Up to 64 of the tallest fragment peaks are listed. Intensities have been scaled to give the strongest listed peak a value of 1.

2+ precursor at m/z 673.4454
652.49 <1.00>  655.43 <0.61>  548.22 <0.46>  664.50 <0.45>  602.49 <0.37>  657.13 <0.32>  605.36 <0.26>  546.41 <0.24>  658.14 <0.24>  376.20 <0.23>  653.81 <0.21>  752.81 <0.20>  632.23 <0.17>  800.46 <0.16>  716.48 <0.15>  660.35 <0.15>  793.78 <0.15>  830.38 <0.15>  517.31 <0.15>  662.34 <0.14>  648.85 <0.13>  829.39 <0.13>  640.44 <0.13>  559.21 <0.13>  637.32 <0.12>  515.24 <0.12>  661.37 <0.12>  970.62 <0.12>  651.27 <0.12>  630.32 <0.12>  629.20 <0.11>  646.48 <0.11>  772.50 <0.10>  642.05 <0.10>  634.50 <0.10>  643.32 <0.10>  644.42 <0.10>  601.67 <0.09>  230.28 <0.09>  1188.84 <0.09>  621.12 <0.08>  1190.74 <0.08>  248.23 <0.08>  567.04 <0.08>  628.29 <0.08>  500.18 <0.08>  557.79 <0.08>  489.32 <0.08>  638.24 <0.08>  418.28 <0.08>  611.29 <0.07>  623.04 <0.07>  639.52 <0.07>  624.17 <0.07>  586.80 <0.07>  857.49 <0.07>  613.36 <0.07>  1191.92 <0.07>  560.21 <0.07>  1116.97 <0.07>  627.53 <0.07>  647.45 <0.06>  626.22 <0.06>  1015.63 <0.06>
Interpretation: (tmt)-TSVIK(ac)GIK(tmt)
Reliability: 0.99
Molecular formula: C56[13C]8H114N12[15N]2O16
Calculated mass: 1344.8746 Da
Error: +1.2 ppm
Intensity explained: 20%
Bonds covered: 7 of 7
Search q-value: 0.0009
Observed mass: 1344.876 Da
Fragment ions:
y1: 376.20
y3: 546.41
y4: 716.48
y7: 1015.63
b2: 418.28
b3: 517.31
b4: 630.32
b5: 800.46
b6: 857.49
b7: 970.62
b4-17: 613.36
a5: 772.50
p-18^2: 664.50

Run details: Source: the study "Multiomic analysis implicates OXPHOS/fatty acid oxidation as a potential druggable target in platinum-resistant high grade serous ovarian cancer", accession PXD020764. Organism(s): Homo sapiens. The sample: material: cells; health: high grade serous ovarian cancer; extract: acetyl-lysine peptide enrichment (acetylome); multiplexed conditions: cell line pairs (platinum-sensitive and resistant), carboplatin 8 h, 24 h or vehicle, plus bridge channel. Proteolysis: trypsin. Instrument: Orbitrap Fusion, CID. MS2 resolution: low (0.5 m/z tolerance).